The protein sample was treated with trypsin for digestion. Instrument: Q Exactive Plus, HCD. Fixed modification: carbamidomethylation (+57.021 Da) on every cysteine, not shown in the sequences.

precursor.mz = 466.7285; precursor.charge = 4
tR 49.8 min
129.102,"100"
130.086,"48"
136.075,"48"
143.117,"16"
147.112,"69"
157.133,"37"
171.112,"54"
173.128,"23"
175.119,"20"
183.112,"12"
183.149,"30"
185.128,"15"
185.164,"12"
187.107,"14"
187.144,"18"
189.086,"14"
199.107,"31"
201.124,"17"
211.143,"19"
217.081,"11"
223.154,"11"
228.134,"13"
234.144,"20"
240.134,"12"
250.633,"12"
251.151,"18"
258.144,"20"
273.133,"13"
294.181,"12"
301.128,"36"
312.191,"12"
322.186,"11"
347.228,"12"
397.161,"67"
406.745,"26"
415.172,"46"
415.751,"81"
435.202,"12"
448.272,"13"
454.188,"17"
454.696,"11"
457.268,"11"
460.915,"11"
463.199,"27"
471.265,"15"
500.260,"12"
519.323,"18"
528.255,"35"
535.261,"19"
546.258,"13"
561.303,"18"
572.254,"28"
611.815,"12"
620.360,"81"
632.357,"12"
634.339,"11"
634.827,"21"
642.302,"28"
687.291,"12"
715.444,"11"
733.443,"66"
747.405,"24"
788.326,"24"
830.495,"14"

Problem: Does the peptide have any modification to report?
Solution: Nope.

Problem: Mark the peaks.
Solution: 129.102 = y1-18, 130.086 = y1-17, 136.075 = Y immonium, 147.112 = y1, 258.144 = y2-17, 273.133 = a2, 301.128 = b2, 322.186 = int ALH, 397.161 = b3-18, 415.172 = b3, 435.202 = y3, 454.188 = y7-18^2, 454.696 = y7-17^2, 463.199 = y7^2, 500.260 = a4, 528.255 = b4, 546.258 = y9-18^2, 572.254 = y4, 611.815 = y10^2, 642.302 = b5, 687.291 = y5, 788.326 = y6

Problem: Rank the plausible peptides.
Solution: HYNINIALHTDHCQK
Estimated confidence: very high, 99%
Runners-up: none found

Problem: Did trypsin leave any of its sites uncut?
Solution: Missed sites: 0.

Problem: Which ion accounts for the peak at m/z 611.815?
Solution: The ion y10^2 gives the peak at m/z 611.815; it corresponds to the last 10 residues (IALHTDHCQK), charge 2+.